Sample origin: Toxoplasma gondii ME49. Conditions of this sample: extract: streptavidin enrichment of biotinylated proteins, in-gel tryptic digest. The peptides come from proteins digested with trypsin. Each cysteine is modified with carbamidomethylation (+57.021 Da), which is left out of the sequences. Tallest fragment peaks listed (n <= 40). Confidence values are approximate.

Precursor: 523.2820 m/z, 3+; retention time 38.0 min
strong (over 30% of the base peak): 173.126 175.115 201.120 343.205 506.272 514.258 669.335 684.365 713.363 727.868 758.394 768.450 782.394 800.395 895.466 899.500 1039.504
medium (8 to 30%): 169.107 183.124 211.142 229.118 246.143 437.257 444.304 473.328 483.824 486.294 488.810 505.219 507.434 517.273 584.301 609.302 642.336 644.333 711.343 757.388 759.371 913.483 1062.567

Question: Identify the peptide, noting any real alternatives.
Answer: LSSLKPAAMYYPAR
Assignment confidence: 99%

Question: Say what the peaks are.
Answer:
343.21 y3
506.27 y4
669.34 y5
1039.50 y9
584.30 y10²⁺
684.37 y12²⁺
727.87 y13²⁺
201.12 b2
768.45 b8
899.50 b9
1062.57 b10
173.13 a2
517.27 prec-H2O³⁺

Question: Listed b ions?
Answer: b2, b8, b9 and b10.

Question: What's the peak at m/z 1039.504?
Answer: m/z 1039.504, ion y9, the last 9 residues (PAAMYYPAR), charge 1+.

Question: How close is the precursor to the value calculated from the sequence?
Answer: With a calculated m/z of 523.2816, the error comes to +0.9 ppm.